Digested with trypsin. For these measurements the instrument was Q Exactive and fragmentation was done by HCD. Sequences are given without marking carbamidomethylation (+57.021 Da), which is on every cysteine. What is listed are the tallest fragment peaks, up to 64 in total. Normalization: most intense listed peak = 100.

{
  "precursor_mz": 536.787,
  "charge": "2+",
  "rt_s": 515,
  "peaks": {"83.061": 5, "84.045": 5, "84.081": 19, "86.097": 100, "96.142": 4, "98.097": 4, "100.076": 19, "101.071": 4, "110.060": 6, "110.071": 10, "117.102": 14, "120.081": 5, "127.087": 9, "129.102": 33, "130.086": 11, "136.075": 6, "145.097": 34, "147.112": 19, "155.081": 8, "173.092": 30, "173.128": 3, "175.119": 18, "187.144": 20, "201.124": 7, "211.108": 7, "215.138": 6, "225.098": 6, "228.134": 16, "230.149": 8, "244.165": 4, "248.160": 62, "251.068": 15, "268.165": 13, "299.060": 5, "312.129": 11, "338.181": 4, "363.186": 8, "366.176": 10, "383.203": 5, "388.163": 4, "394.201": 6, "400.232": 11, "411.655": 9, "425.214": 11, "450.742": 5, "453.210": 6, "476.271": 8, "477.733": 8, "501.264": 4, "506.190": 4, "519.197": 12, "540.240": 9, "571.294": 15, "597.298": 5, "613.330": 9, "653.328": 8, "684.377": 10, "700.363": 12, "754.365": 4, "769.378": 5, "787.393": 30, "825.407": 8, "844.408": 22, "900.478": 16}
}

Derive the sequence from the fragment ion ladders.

The neutral mass calculated from the precursor m/z 536.787 and charge 2+ is 1071.559 Da.

y series, reading in from the C-terminus, initial value water plus a proton (19.018):
y1 147.112: +128.094 = K
y2 248.160: +101.048 = T
y3 363.186: +115.026 = D
y4 476.271: +113.085 = L/I
y5 613.330: +137.059 = H
y6 700.363: +87.033 = S
y7 787.393: +87.030 = S
y8 900.478: +113.085 = L/I
Subtracting the last y ion from MH+: 172.09 = a gap that could be A + T

b series | from N-terminus | start H+ (1.007):
b2 173.092: +172.085 = a gap that could be A + T
b? 597.298: +424.206 = a gap that this step does not resolve
b? 825.407: +228.109 = a gap that could be D + L/I, or E + V, or M + P
Subtract the last b ion from the whole peptide (MH+, less water): 229.15 = a gap that could be K + T

Sequence with mass gaps: [gap 172.085]LSSHLDTK. Any L could be I.

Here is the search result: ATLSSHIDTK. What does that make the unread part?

172.085 Da is AT, whose residues add up to 172.085.
Its calculated mass is 1071.556 Da, and the precursor gives 1071.559.

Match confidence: 99%
Annotated peaks:
147.112	y1
248.160	y2
363.186	y3
476.271	y4
613.330	y5
700.363	y6
787.393	y7
394.201	y7++
900.478	y8
450.742	y8++
501.264	y9++
173.092	b2
597.298	b6
825.407	b8
129.102	y1-H2O
130.086	y1-NH3
230.149	y2-H2O
769.378	y7-H2O
155.081	b2-H2O
268.165	b3-H2O
145.097	a2
173.128	int LS-CO
187.144	int TL-CO
201.124	int LS
215.138	int TL
225.098	int SH
312.129	int SSH
338.181	int SHI
366.176	int HID
425.214	int LSSH
453.210	int SHID
84.081	imm(K-NH3)
86.097	imm(L/I)
110.071	imm(H)